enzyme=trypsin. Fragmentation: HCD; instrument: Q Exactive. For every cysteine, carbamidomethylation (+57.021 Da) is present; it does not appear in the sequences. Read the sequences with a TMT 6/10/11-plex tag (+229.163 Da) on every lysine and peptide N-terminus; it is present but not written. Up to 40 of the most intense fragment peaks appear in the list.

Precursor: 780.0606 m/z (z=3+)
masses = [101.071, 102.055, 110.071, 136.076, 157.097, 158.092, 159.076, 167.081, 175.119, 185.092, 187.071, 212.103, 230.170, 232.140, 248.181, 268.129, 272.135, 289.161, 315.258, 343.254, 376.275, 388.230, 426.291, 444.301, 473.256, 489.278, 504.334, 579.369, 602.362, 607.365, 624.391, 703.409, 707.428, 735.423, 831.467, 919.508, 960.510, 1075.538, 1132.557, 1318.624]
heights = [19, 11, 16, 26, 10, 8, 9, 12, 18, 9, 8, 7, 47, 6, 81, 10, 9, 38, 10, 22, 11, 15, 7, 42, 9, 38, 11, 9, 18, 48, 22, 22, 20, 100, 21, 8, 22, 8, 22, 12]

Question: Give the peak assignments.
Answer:
175.12: y1 +R
232.14: y2 +G
289.16: y3 +G
388.23: y4 +V
489.28: y5 +T
602.36: y6 +I
703.41: y7 +T
831.47: y8 +Q
960.51: y9 +E
1075.54: y10 +N[+0.9840]
1132.56: y11 +G
1318.62: y13 +GE
343.25: b1 +I
444.30: b2 +T
607.37: b3 +Y
735.42: b4 +Q
919.51: b6 +PS
158.09: y1-17
272.14: y3-17
426.29: b2-18
315.26: a1
579.37: a3
707.43: a4
157.10: int(VG)
159.08: int(TG)
167.08: int(PS-18)
185.09: int(PS)
187.07: int(GE)
101.07: immonium Q
102.06: immonium E
136.08: immonium Y
230.17: intact tag

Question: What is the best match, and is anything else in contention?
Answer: ITYQPSTGEGN[+0.9840]EQTITVGGR
Chance of being right: 99%

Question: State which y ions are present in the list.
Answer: y1, y2, y3, y4, y5, y6, y7, y8, y9, y10, y11 and y13.